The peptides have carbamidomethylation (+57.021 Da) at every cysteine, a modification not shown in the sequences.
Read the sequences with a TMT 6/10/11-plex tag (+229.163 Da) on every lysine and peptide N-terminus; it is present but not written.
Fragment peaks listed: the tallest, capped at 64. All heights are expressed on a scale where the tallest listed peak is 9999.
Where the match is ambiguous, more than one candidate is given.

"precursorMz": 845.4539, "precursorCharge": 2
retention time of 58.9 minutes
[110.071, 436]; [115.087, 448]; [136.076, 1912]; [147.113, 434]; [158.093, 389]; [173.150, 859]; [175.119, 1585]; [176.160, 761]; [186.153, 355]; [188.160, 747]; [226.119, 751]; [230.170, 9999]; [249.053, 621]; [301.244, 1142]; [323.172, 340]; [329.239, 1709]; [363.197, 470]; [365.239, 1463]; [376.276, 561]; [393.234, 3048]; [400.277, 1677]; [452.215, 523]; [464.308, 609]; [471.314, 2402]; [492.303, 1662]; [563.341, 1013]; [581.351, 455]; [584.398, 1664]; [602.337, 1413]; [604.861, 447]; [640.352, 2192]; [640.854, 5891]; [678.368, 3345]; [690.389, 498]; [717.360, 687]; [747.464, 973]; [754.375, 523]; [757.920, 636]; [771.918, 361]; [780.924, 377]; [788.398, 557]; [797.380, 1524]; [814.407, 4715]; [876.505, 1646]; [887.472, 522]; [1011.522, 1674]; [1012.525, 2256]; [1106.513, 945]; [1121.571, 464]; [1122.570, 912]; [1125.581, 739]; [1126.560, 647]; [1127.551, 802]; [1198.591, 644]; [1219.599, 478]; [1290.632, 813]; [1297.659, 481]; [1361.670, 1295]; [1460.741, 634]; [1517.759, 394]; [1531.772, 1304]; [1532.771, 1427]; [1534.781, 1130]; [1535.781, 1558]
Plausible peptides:
  VAAIYEPPQESTR (prob. 0.99)
Modified residues: only the fixed ones
Chemical formula: C72[13C]4H121N18[15N]O24
Mass error: -0.2 ppm
Bonds covered: 9 of 12
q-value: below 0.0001
Measured neutral mass: 1688.893 Da
Stretches of unproven order: P8-E10, S11-T12
Assigned peaks: 136.076 immonium Y; 158.093 y1-NH3; 175.119 y1; 230.170 cleaved tag; 301.244 a1; 323.172 int. PPQ; 329.239 b1; 363.197 y3; 400.277 b2; 452.215 int. EPPQ; 471.314 b3; 584.398 b4; 717.360 y6; 747.464 b5; 797.380 y7-NH3; 814.407 y7; 876.505 b6; 1106.513 y9; 1219.599 y10; 1290.632 y11; 1361.670 y12

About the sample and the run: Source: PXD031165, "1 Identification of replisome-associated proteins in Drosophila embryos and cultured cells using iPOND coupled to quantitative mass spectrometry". The sample under study is from Drosophila melanogaster. The protease used was trypsin. Tandem mass spectra were obtained by HCD.